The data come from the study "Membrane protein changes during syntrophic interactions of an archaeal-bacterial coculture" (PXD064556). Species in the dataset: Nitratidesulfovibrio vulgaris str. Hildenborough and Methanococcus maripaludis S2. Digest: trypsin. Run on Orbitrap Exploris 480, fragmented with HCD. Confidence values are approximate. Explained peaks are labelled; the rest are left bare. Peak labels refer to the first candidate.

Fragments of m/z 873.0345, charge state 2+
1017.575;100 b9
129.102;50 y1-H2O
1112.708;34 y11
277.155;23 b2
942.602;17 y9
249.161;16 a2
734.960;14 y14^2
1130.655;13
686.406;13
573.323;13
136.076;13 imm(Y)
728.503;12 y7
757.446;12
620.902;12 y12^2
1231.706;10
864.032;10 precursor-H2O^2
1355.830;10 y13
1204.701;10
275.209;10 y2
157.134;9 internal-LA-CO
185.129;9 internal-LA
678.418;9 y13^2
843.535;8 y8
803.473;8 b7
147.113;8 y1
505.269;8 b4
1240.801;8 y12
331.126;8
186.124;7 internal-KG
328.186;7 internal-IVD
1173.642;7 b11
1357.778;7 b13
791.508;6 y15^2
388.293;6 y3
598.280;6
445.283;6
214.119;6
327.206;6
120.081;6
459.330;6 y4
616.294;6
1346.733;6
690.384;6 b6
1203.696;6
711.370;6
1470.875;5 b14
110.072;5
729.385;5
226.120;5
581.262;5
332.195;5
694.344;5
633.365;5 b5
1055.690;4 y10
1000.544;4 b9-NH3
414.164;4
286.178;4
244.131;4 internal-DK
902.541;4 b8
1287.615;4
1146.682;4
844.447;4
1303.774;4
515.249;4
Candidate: YLLDKGIVDGVLALKK (secure)
Modifications: none
Chemical formula: C82H141N19O22
Share of listed intensity explained: 71%
Cleavages seen: 14 of 15
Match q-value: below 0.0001
Protein match: F420-dependent formate dehydrogenase 1 subunit beta (fdhB1, Q6LXQ2)
Protein positions: 31-46
Order taken from the database: G10-V11